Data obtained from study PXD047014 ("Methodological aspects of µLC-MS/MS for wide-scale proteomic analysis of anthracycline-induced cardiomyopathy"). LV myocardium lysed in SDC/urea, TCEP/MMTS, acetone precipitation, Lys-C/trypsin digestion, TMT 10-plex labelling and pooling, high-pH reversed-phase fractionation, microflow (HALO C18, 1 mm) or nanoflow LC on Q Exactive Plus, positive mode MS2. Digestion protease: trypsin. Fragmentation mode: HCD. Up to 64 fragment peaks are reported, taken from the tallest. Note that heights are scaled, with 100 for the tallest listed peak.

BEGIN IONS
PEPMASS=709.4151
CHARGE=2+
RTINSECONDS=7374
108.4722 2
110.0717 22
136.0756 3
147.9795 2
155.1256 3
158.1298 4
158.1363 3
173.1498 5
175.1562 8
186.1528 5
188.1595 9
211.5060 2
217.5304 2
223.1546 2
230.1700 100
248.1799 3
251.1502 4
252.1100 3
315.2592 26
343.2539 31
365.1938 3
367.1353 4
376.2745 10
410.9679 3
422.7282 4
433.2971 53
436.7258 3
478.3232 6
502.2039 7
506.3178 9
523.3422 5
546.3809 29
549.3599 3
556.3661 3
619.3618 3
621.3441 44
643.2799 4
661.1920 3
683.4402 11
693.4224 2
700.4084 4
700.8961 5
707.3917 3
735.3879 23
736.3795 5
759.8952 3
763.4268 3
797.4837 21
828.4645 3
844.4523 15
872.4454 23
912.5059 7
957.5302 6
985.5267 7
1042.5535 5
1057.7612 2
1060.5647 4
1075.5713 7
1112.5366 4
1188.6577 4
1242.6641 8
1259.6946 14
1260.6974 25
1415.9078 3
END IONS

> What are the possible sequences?
(tmt)-LYDNHLGK(tmt)
Reliability: 0.99

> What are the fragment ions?
immonium H = 110.0717, immonium Y = 136.0756, int. HL-28 = 223.1546, intact tag = 230.1700, int. HL = 251.1502, int. NH = 252.1100, a1 = 315.2592, b1 = 343.2539, int. NHL = 365.1938, int. DNH = 367.1353, y1 = 376.2745, y2 = 433.2971, b5(2+) = 436.7258, a2 = 478.3232, b2 = 506.3178, y3 = 546.3809, b3 = 621.3441, y4 = 683.4402, parent-18(2+) = 700.4084, parent-17(2+) = 700.8961, a4 = 707.3917, b4 = 735.3879, y5 = 797.4837, a5 = 844.4523, b5 = 872.4454, y6 = 912.5059, a6 = 957.5302, b6 = 985.5267, b7 = 1042.5535, y7 = 1075.5713

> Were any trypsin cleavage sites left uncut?
None.

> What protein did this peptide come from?
Myosin-7 (MYH7, P04461), residues 116 to 123 (shared; other genes: 1).